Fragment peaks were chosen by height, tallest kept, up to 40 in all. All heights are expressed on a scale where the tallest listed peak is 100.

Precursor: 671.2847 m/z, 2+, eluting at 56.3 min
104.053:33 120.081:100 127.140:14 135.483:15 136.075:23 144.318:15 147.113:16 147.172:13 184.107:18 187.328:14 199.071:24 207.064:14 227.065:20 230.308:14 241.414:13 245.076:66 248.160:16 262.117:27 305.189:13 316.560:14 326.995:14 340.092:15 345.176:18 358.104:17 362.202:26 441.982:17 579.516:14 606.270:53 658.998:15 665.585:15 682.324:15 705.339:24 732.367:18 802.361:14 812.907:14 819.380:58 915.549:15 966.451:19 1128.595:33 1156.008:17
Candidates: {"EDMFNVDENTK": "high, 99%"}
Chemical formula: C55H84N14O23S | Monoisotopic mass: 1340.5554 Da | Intensity explained: 55% | Backbone bonds with an ion: 8 of 10 | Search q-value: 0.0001
Fragment annotation:
  104.053 immonium M
  120.081 immonium F
  147.113 y_1
  227.065 b_2-H2O
  245.076 b_2
  248.160 y_2
  262.117 int. FN
  345.176 y_3-NH3
  358.104 b_3-H2O
  362.202 y_3
  606.270 y_5
  705.339 y_6
  802.361 y_7-NH3
  819.380 y_7
  966.451 y_8

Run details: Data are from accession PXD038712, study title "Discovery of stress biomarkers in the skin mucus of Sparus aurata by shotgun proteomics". Taxon: Sparus aurata. Recorded for this sample: material: skin mucus; treatment: hypoxia. Protease: trypsin. Instrument of acquisition: Q Exactive.